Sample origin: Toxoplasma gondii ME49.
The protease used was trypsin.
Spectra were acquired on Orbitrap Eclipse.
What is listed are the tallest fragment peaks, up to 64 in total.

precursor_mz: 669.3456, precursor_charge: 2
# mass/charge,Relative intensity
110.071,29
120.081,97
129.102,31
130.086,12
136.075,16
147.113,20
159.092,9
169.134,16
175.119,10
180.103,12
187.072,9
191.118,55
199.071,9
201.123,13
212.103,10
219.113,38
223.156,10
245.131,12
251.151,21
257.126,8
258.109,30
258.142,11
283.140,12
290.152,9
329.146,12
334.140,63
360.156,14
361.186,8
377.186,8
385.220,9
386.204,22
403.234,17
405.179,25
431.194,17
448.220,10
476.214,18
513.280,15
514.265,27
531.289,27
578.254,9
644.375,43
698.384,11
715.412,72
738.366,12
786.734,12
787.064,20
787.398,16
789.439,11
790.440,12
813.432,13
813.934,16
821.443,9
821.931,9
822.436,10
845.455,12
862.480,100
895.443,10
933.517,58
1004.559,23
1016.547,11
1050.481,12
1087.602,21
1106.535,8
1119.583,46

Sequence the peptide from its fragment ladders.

The precursor, m/z 669.3456 with charge state 2+, has neutral mass 1336.677 Da.

We read the y series from the C-terminus, starting from water plus a proton (19.018):
y1 147.113: +128.095 = K
y3 403.234: +256.121 = tentatively Q + Q
y4 531.289: +128.055 = Q
y5 644.375: +113.086 = L/I
y6 715.412: +71.037 = A
y7 862.480: +147.068 = F
y8 933.517: +71.037 = A
y9 1004.559: +71.042 = A
y10 1119.583: +115.024 = D
Delta (MH+ - last y): 218.10 = a gap that may be A + F (this step gives no order)

b ions: N-terminus first, starting mass one proton (1.007):
b2 219.113: +218.106 = a gap that may be A + F (this step gives no order)
b3 334.140: +115.027 = D
b4 405.179: +71.039 = A
b5 476.214: +71.035 = A

Combined: <gap 218.106>DAAFALQ<gap 256.121>K. These steps give only the mass of each gap. L stands for leucine or isoleucine, which have the same mass.

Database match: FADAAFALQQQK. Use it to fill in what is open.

218.106: FA, 218.106 by calculation
256.121: QQ, 256.117 by calculation
Its calculated mass is 1336.678 Da, and the precursor gives 1336.677.

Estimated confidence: 99%
Peak assignments:
  120.08 imm. F
  129.10 y_1-H2O
  130.09 y_1-NH3
  147.11 y_1
  187.07 internal AD
  191.12 a_2
  219.11 b_2
  257.13 internal QQ
  258.11 internal ADA
  258.14 y_2-NH3
  290.15 internal AAF
  329.15 internal ADAA
  334.14 b_3
  361.19 internal AAFA
  377.19 a_4
  385.22 y_3-H2O
  386.20 y_3-NH3
  403.23 y_3
  405.18 b_4
  448.22 a_5
  476.21 b_5
  513.28 y_4-H2O
  514.27 y_4-NH3
  531.29 y_4
  644.38 y_5
  698.38 y_6-NH3
  715.41 y_6
  845.46 y_7-NH3
  862.48 y_7
  933.52 y_8
  1004.56 y_9
  1119.58 y_10